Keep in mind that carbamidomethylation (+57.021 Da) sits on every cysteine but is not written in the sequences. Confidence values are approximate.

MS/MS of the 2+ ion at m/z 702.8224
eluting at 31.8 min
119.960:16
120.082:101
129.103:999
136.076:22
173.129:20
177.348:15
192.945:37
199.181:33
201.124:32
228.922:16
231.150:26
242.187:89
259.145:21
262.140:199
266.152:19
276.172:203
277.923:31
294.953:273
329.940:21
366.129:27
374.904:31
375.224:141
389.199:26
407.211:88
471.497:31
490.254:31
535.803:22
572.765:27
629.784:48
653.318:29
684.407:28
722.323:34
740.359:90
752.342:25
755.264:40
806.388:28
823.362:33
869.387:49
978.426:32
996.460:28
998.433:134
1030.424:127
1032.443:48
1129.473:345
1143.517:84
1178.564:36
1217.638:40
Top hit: FKMEESYDLKD
Certainty: 99%
Monoisotopic mass: 1403.6279 Da
Bond coverage: 8 of 10
From protein: Serpin B4 (SERPINB4, P48594)
Location: 287-297
Taxon: Homo sapiens
Measured neutral mass: 1403.630 Da
Stretches of unproven order: F1-K2, K10-D11
Fragment matches:
262.14	y2
375.22	y3
490.25	y4
653.32	y5
740.36	y6
869.39	y7
998.43	y8
1129.47	y9
276.17	b2
407.21	b3
752.34	b6
1030.42	b8
1143.52	b9
722.32	y6-H2O
259.15	b2-NH3
389.20	b3-H2O
242.19	int(LK)
366.13	int(SYD)
120.08	imm F
136.08	imm Y

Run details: The material is from Homo sapiens. Fragment ions were generated by HCD.